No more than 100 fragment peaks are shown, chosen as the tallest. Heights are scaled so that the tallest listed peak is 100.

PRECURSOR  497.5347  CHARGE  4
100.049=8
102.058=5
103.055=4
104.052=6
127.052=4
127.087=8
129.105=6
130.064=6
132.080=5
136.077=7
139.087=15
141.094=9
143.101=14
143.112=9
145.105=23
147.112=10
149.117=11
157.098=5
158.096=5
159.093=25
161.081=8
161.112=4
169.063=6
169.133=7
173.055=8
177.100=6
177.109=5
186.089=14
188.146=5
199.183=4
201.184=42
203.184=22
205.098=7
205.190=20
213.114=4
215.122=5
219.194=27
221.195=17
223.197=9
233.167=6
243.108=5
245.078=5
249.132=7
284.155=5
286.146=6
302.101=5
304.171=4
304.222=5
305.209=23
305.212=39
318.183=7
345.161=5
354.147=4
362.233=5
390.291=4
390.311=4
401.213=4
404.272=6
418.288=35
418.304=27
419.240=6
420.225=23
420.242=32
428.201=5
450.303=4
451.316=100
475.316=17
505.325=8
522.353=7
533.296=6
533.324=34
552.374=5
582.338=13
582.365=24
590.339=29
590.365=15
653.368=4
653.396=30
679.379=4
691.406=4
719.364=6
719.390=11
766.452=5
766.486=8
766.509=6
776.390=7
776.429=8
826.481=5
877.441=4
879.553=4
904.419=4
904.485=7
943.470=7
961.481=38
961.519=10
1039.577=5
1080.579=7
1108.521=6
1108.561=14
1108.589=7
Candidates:
1. [iTRAQ8plex]-IGDEGQGFIIAMK[iTRAQ8plex] | 0.99
PTMs: an iTRAQ 8-plex tag on the N-terminus and an iTRAQ 8-plex tag on K13
Formula: C75[13C]14H147N21[15N]2O25S
Share of listed intensity explained: 33%
Cleavages seen: 11 of 12
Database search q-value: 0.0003
Taxon: Felis catus
Measured neutral mass: 1986.110 Da
Matched peaks: 451.316: y1, 582.365: y2, 653.396: y3, 766.486: y4, 879.553: y5, 418.304: b1, 475.316: b2, 590.339: b3, 719.390: b4, 904.485: b6, 961.481: b7, 1108.561: b8, 943.470: b7-H2O, 243.108: internal GQG, 302.101: internal GDE, 318.183: internal GFI, 104.052: imm. M, 305.212: tag ion

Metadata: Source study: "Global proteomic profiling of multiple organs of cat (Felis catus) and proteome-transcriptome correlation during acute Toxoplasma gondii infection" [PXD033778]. Organism(s): Felis catus. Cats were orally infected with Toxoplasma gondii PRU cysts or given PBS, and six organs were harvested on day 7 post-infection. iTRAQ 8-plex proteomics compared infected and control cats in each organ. Proteins were digested with trypsin. Which instrument? TripleTOF 5600.